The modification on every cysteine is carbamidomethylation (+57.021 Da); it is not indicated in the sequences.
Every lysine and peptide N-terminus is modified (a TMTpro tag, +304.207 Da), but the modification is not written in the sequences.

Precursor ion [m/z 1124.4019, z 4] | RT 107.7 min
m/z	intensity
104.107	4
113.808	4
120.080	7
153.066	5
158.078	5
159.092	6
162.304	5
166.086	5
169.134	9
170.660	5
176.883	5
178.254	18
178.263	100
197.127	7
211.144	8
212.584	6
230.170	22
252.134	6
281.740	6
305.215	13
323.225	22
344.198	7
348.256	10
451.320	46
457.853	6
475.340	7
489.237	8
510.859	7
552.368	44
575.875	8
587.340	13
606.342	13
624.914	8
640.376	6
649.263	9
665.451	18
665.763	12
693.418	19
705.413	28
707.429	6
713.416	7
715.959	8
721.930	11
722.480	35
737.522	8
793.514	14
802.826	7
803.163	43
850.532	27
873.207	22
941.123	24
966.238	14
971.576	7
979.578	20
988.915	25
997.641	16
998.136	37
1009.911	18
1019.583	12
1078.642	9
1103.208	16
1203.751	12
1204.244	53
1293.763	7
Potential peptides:
- KLVAEVSLKNPLSDPLYDCIFTVEGAGLTK | secure
PTMs: only the fixed ones; Calculated mass: 4493.5602 Da; Error: +4.1 ppm; Matched intensity: 51%; Bonds covered: 17 of 29; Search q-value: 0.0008; Species: Mus musculus; Precursor neutral mass: 4493.578 Da
Annotation: 120.080 is immonium F, 211.144 is internal PL, 305.215 is cleaved tag, 451.320 is y1+, 475.340 is b3++, 489.237 is internal DPLY, 510.859 is b4++, 552.368 is y2+, 624.914 is b6++, 649.263 is internal PLYDC, 665.451 is y3+, 665.763 is b10+++, 715.959 is b8-H2O++, 722.480 is y4+, 737.522 is b1+, 793.514 is y5+, 803.163 is b14+++, 850.532 is y6+, 873.207 is b16+++, 941.123 is b9++, 979.578 is y7+, 998.136 is b10++, 1078.642 is y8+, 1103.208 is b12++, 1204.244 is b14++

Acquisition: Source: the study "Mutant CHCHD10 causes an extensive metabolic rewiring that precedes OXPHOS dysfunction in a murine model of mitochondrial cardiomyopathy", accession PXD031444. The biological source of the sample is Mus musculus. Sample details: material: heart. The digesting enzyme was trypsin. Mass spectrometer: Orbitrap Fusion Lumos. Fragmentation method: HCD.